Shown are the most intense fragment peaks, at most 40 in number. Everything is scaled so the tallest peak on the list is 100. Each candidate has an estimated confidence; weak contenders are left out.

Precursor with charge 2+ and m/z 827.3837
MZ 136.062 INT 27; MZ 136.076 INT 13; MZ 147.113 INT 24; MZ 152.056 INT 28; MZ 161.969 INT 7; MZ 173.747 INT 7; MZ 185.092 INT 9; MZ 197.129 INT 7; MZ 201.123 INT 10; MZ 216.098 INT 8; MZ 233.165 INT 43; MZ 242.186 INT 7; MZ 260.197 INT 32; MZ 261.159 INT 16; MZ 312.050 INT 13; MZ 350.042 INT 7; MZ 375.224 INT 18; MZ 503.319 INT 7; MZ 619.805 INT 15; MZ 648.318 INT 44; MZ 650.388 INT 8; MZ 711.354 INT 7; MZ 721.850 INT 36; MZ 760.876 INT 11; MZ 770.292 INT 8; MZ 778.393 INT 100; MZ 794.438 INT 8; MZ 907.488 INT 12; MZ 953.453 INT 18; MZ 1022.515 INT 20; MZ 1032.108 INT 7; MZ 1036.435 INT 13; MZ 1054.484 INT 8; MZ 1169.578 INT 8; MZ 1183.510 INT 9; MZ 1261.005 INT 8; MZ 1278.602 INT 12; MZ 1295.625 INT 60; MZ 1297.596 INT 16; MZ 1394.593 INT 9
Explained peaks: y(1) +K 147.11 | y(2) +L 260.20 | y(3) +D 375.22 | y(4) +K 503.32 | y(5) +F 650.39 | y(7) +EQ 907.49 | y(8) +D 1022.52 | y(9) +F 1169.58 | b(2) +LF 261.16 | y(2)-H2O 242.19 | y(10)-H3PO4++ 619.81 | y(11)-H3PO4 1295.63 | y(11)-H3PO4++ 648.32 | y(12)-H3PO4++ 721.85 | a(2) 233.17 | precursor-H3PO4++ 778.39
Peptide: LFGS[+79.9663]FDEQFKDLK - 99%
Modifications: phosphorylation on S4; Formula: C74H109N16O25P; Theoretical neutral mass: 1652.7487 Da; Matched intensity: 63%

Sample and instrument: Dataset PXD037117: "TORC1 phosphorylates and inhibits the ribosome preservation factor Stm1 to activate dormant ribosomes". Species in the dataset: Saccharomyces cerevisiae and Homo sapiens. The data come from Orbitrap Fusion Lumos.